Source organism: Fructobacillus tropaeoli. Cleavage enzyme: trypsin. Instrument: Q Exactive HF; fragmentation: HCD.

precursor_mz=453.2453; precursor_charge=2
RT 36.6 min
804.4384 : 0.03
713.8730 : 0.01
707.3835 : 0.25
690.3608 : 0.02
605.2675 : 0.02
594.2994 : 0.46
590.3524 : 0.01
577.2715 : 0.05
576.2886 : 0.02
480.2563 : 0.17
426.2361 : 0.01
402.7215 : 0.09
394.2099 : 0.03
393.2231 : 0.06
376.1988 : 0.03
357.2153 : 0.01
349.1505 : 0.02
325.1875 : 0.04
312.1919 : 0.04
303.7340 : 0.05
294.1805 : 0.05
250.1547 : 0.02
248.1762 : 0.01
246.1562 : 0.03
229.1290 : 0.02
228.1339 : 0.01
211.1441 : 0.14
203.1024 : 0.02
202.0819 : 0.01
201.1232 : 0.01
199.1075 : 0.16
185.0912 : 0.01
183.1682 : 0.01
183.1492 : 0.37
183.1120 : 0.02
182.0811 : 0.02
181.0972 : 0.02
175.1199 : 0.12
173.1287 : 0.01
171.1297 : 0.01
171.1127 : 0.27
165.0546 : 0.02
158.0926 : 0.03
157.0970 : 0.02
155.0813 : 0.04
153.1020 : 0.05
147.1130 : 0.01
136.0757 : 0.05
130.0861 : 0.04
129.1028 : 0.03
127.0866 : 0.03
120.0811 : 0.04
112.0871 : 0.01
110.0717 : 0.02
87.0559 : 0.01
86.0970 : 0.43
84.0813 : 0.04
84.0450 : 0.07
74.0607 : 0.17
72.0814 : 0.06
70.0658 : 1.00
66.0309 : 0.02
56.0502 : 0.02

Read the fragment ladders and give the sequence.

Since the precursor at m/z 453.2453 has charge 2+, its neutral mass is 904.476 Da.

Beginning at water plus a proton (19.018), read the y ions from the C-terminus:
y1 175.1199: +156.1021 = R
y2 246.1562: +71.0363 = A
y3 393.2231: +147.0669 = F
y4 480.2563: +87.0332 = S
y5 594.2994: +114.0431 = N
y6 707.3835: +113.0841 = L/I
y7 804.4384: +97.0549 = P
The last y ion falls 101.04 short of MH+, which corresponds to T

Starting from a proton (1.007), the b series reads from the N-terminus:
b2 199.1075: +198.1002 = a gap (could be P + T, in either order)
b3 312.1919: +113.0844 = L/I
b4 426.2361: +114.0442 = N

The peptide in the match is TPLNSFAR, at 904.477 Da by calculation. The mass differences alone cannot distinguish L from I.

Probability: 0.99
Peak labels: Imm-P (70.0658) | a1 (74.0607) | Imm-L/I (86.0970) | Imm-N (87.0559) | Imm-R-NH3 (112.0871) | Imm-F (120.0811) | y1-NH3 (158.0926) | a2 (171.1127) | y1 (175.1199) | b2-H2O (181.0972) | int(PL-CO) (183.1492) | b2 (199.1075) | int(NS) (202.0819) | int(PL) (211.1441) | int(LN) (228.1339) | y2-NH3 (229.1290) | y2 (246.1562) | b3-H2O (294.1805) | b3 (312.1919) | int(PLN) (325.1875) | int(NSF) (349.1505) | y3-NH3 (376.1988) | y3 (393.2231) | y7-NH3++ (394.2099) | y7++ (402.7215) | b4 (426.2361) | y4 (480.2563) | y5-H2O (576.2886) | y5-NH3 (577.2715) | y5 (594.2994) | y6-NH3 (690.3608) | y6 (707.3835) | y7 (804.4384)